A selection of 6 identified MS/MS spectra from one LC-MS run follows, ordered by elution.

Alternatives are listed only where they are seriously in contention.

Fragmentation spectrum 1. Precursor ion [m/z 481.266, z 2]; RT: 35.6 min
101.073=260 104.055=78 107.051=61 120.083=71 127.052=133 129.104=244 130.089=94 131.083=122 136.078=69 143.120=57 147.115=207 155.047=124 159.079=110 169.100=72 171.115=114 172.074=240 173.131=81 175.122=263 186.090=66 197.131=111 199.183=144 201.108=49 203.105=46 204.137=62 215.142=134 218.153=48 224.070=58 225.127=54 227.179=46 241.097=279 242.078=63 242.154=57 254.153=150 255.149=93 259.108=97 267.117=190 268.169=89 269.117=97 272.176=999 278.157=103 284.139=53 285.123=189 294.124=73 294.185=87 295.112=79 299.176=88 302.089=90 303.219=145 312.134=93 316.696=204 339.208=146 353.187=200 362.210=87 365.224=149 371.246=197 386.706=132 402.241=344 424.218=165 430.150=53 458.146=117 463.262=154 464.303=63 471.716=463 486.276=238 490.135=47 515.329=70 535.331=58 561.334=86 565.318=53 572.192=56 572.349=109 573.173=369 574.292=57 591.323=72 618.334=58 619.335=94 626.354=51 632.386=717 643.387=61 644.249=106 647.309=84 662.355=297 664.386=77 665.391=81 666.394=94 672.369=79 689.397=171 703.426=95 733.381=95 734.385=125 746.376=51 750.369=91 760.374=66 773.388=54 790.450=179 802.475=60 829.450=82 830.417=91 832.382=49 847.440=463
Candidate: GNSAPAVAFK
Confidence: 0.99
Elemental formula: C43H68N12O13; Bonds covered: 7 of 9; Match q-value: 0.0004; Neutral mass: 960.517 Da
Peak assignments:
120.083  immonium F
129.104  y1-H2O
130.089  y1-NH3
147.115  y1
155.047  b2-NH3
172.074  b2
241.097  b3-H2O
242.078  b3-NH3
242.154  internal-AVA
259.108  b3
268.169  y5++
294.185  y2
312.134  b4-H2O
316.696  y6++
339.208  internal-APAV
365.224  y3
486.276  internal-PAVAF
535.331  y5
632.386  y6
703.426  y7
790.450  y8

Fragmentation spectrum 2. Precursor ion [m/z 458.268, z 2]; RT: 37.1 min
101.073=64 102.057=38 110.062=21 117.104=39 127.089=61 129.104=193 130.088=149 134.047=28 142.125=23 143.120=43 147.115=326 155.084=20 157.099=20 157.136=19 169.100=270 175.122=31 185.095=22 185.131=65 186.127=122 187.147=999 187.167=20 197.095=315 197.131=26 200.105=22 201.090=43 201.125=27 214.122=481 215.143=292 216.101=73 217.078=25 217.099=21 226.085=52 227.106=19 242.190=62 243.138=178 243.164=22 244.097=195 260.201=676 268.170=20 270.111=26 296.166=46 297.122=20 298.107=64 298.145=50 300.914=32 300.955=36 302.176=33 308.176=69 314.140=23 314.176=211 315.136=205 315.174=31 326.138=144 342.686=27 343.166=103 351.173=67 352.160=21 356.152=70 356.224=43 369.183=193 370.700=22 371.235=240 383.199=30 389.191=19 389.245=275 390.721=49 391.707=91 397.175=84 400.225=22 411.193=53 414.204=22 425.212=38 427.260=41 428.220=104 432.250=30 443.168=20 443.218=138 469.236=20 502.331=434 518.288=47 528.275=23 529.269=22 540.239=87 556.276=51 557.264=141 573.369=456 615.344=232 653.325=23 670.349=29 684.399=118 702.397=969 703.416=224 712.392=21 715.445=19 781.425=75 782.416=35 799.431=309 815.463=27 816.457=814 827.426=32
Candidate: VNEALEIK
Confidence: 0.99
Elemental formula: C40H70N10O14; Bonds covered: 7 of 7; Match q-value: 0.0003; Neutral mass: 914.521 Da
Peak assignments:
102.057  immonium E
129.104  y1-H2O
130.088  y1-NH3
147.115  y1
157.136  internal-AL-CO
185.131  internal-AL
186.127  a2
197.095  b2-NH3
201.090  internal-EA
214.122  b2
216.101  internal-NE-CO
226.085  internal-NE-H2O
242.190  y2-H2O
243.138  internal-LE
244.097  internal-NE
260.201  y2
296.166  internal-EAL-H2O
297.122  internal-NEA-H2O
314.176  internal-EAL
315.136  internal-NEA
315.174  a3
326.138  b3-NH3
343.166  b3
356.224  internal-LEI
371.235  y3-H2O
389.245  y3
397.175  b4-NH3
414.204  b4
427.260  internal-ALEI
428.220  internal-NEAL
443.218  internal-EALE
502.331  y4
573.369  y5
684.399  y6-H2O
799.431  y7-NH3
816.457  y7
Likely interfering peptide: TLSPEELK [z=2] - b2 215.143, b3 302.176, y4 518.288, b5 528.275, y5 615.344, y7 815.463

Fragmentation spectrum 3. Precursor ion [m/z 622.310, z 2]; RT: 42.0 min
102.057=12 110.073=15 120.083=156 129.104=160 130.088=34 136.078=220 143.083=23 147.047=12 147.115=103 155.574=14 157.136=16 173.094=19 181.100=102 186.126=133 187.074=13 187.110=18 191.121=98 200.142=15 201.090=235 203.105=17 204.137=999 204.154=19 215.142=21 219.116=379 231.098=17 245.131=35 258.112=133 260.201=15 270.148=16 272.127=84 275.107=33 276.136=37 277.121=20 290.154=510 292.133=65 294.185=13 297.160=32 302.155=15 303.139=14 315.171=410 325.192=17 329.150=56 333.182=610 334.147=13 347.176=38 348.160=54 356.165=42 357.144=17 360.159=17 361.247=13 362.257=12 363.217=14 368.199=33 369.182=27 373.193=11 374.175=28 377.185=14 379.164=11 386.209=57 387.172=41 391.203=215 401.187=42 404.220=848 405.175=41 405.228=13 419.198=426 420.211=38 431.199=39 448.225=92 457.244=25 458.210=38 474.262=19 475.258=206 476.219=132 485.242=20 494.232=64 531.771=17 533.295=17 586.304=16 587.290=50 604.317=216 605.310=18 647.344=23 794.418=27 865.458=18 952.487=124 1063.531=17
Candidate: YQSAFNLSADK
Confidence: 0.99
Elemental formula: C55H82N14O19; Bonds covered: 8 of 10; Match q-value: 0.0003; Neutral mass: 1242.605 Da
Peak assignments:
120.083  immonium F
129.104  y1-H2O
130.088  y1-NH3
136.078  immonium Y
147.115  y1
275.107  b2-NH3
292.133  b2
315.171  y3-H2O
333.182  y3
379.164  b3
386.209  internal-NLSA
420.211  y4
531.771  y10-H2O++
533.295  y5
647.344  y6
794.418  y7
865.458  y8
952.487  y9
1063.531  y10-NH3

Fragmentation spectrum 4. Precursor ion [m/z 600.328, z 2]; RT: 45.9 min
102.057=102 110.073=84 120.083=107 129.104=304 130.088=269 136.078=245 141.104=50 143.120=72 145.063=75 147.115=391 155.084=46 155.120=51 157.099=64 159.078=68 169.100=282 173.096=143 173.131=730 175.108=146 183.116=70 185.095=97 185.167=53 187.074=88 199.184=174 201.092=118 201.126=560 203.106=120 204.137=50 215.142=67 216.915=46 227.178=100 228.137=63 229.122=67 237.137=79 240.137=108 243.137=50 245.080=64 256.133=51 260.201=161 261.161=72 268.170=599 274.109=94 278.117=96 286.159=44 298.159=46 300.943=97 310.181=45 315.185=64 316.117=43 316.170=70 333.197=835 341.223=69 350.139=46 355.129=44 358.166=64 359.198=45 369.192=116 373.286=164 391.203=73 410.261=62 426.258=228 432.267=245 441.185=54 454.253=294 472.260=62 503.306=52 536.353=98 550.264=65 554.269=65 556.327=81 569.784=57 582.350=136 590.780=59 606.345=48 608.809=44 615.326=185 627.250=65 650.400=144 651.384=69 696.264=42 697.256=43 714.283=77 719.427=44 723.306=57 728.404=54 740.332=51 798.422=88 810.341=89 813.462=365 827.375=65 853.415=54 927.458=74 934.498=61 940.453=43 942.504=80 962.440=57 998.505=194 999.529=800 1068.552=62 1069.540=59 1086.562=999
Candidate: ISGEYNYLIK
Confidence: 0.99
Elemental formula: C56H86N12O17; Bonds covered: 9 of 9; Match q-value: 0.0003; Neutral mass: 1198.641 Da
Peak assignments:
102.057  immonium E
129.104  y1-H2O
130.088  y1-NH3
136.078  immonium Y
147.115  y1
173.131  a2
183.116  b2-H2O
201.126  b2
240.137  b3-H2O
260.201  y2
274.109  internal-SGE
350.139  internal-GEY
373.286  y3
391.203  internal-NYL
441.185  internal-YNY
536.353  y4
550.264  b5
554.269  internal-YNYL
650.400  y5
810.341  b7-NH3
813.462  y6
827.375  b7
940.453  b8
942.504  y7
999.529  y8
1068.552  y9-H2O
1069.540  y9-NH3
1086.562  y9

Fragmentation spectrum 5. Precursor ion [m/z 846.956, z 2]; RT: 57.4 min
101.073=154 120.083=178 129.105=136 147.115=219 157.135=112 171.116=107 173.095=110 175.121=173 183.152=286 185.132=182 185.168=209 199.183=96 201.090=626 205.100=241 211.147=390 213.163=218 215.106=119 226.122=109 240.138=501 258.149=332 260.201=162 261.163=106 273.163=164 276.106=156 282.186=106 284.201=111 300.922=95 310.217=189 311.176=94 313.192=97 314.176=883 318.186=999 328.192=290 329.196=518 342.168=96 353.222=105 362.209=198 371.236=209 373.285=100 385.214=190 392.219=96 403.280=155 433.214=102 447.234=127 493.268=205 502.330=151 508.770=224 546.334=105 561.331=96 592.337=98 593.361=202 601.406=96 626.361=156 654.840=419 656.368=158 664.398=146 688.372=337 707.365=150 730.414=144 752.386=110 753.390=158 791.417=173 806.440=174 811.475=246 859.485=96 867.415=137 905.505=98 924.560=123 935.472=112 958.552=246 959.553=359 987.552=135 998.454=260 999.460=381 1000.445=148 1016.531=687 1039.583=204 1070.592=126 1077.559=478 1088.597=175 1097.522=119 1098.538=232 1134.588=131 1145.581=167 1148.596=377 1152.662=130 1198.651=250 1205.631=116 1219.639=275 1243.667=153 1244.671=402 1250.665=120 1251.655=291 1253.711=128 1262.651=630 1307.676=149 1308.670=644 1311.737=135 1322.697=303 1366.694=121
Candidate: FGIIGAM[Oxidation]QEEVELLK
Confidence: 0.90
Elemental formula: C76H125N17O24S; Bonds covered: 12 of 14; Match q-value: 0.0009; Neutral mass: 1691.897 Da
Peak assignments:
101.073  immonium Q
120.083  immonium F
129.105  y1-H2O
147.115  y1
205.100  b2
260.201  y2
318.186  b3
373.285  y3
502.330  y4
601.406  y5
656.368  y12-CH4SO++
688.372  y12++
859.485  y7
987.552  y8
1070.592  y9-CH4SO
1134.588  y9
1198.651  y11-CH4SO
1205.631  y10
1262.651  y11
1311.737  y12-CH4SO
Likely interfering peptide: VDIFAAGDVVDVTGTSK [z=2] - b2 215.106, b3 328.192, y4 392.219, y5 493.268, y6 592.337, y7 707.365, y8 806.440, y9 905.505, y11 1077.559, y12 1148.596, y13 1219.639

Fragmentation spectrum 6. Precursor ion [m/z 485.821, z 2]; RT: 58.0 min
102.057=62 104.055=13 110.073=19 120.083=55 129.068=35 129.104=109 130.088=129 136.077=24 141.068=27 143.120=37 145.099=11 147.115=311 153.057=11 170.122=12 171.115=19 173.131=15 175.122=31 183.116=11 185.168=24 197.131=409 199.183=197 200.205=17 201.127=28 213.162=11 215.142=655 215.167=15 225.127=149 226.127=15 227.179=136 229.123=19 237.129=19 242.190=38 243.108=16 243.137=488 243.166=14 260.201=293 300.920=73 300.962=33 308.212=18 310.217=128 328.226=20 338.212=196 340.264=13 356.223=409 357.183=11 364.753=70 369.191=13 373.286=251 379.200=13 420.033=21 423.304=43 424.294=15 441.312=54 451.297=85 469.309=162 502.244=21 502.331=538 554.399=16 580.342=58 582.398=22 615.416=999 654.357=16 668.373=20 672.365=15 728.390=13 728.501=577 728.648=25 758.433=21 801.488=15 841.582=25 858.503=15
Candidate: ELILEIIK
Confidence: 0.99
Elemental formula: C46H83N9O13; Bonds covered: 7 of 7; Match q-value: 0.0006; Neutral mass: 969.627 Da
Peak assignments:
102.057  a1
129.104  y1-H2O
130.088  y1-NH3
147.115  y1
199.183  internal-LI-CO
215.142  a2
225.127  b2-H2O
227.179  internal-LI
242.190  y2-H2O
243.137  b2
260.201  y2
308.212  y5++
328.226  a3
338.212  b3-H2O
340.264  internal-LIL
356.223  b3
364.753  y6++
373.286  y3
441.312  a4
451.297  b4-H2O
469.309  b4
502.331  y4
580.342  b5-H2O
615.416  y5
728.501  y6
841.582  y7

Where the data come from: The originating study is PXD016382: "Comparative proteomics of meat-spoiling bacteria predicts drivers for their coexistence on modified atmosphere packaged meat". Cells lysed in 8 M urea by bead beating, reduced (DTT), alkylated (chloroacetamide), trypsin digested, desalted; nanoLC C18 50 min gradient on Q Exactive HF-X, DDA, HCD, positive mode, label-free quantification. Experimental condition: material: bacterial cells; medium: meat simulation medium; time: exponential growth phase. Cleaved with trypsin. Spectra from Q Exactive HF-X, fragmentation method HCD.